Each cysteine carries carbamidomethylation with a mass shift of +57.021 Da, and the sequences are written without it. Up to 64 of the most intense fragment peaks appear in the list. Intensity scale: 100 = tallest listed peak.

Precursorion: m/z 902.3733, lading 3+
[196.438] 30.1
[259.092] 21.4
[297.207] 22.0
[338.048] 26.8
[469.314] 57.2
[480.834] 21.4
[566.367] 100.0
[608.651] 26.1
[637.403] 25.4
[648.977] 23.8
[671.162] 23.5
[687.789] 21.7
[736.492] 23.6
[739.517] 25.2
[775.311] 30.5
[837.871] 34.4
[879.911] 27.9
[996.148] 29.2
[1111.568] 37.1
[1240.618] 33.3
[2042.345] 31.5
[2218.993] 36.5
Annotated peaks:
469.314,y4
566.367,y5
637.403,y6
1111.568,y10
1240.618,y11
775.311,b7
259.092,int EE
Leading candidate: KAESEDDDDDSEEESEEEAPPPKK
Assignment confidence: highly likely
Modified residues: none; Intensity explained: 43%; Observed mass: 2704.098 Da

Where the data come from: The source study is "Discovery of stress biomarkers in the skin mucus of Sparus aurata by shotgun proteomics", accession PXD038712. In terms of species, the sample is from Sparus aurata. Sample details: material: skin mucus; treatment: hypoxia. The enzyme used for digestion was trypsin. The mass spectrometer was Q Exactive.